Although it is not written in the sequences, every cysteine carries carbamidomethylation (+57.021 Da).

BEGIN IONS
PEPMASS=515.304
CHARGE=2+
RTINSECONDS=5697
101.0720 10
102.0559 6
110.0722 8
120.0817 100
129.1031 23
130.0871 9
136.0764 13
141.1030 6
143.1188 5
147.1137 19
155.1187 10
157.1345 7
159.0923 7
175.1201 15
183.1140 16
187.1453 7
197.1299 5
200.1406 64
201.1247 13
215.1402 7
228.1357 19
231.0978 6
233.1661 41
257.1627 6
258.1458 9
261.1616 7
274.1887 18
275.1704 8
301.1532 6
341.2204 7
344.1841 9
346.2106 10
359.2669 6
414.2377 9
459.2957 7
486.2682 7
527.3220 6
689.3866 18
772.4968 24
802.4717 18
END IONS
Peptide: NLLTELAQK
Estimated confidence: 99%
Chemical formula: C45H80N12O15
Calculated mass: 1028.5866 Da
Backbone bonds with an ion: 6 of 8
Protein: N-acetylphosphatidylethanolamine-hydrolyzing phospholipase D (CAALFM_C100470CA, Q5ABA9)
Protein positions: 403-411
Protein's organism: Candida albicans
Order not fixed by the main ion series: N1-L2, T4-E5
Identified fragments: y1 +K = 147.1137, y2 +Q = 275.1704, y3 +A = 346.2106, y4 +L = 459.2957, y6 +TE = 689.3866, y7 +L = 802.4717, b2 +NL = 228.1357, b3 +L = 341.2204, y1-H2O = 129.1031, y1-NH3 = 130.0871, y2-H2O = 257.1627, y2-NH3 = 258.1458, a2 = 200.1406, internal LTE = 344.1841, Q immonium = 101.0720, E immonium = 102.0559

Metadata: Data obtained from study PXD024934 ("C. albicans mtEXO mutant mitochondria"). Sample source (organism): Candida albicans. Conditions of this sample: material: isolated mitochondria; extract: FASP trypsin digest. Peptides were produced with trypsin as the protease. Fragmentation was carried out by HCD, with LTQ Orbitrap Elite as the instrument.